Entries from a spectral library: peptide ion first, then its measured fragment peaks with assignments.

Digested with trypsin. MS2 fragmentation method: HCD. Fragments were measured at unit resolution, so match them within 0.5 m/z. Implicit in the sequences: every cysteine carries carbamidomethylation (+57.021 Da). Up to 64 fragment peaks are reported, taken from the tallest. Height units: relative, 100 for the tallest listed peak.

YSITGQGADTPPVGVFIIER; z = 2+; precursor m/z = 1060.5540
159.17: 5
175.16: 10 = y1
176.08: 6
178.09: 13
201.17: 5
210.05: 9
215.15: 10
223.15: 7 = a2
227.13: 6
244.19: 9
251.17: 6 = b2
279.20: 5
284.23: 5
287.27: 9 = y2-NH3
294.24: 6
304.23: 11 = y2
341.14: 5
346.19: 6 = b3-H2O
375.23: 5
391.20: 5
397.27: 6
415.24: 6
417.31: 13 = y3
447.25: 5 = b4-H2O
465.32: 7 = b4
516.39: 6
530.29: 8 = y4
563.94: 6 = y10^2
564.43: 5
578.26: 6
597.41: 8
613.38: 6
614.35: 7
629.35: 5
640.46: 5
677.52: 12 = y5
678.38: 6 = y5 isotope
697.48: 5
761.52: 5 = b8-NH3
776.63: 6 = y6
787.54: 6
823.57: 6
833.59: 17 = y7
834.53: 11 = y7 isotope
1029.76: 20 = y9
1030.78: 9 = y9 isotope
1109.78: 6 = y10-NH3
1110.70: 5 = y10-NH3 isotope
1112.56: 5
1126.85: 100 = y10
1127.83: 49 = y10 isotope
1183.84: 8
1184.80: 5
1227.86: 33 = y11
1228.81: 20 = y11 isotope
1257.78: 7
1342.99: 17 = y12
1343.89: 8 = y12 isotope
1413.99: 7 = y13
1470.98: 29 = y14
1472.04: 18 = y14 isotope
1582.12: 5
1656.10: 8 = y16
1657.03: 7 = y16 isotope
Estimated probability: 0.99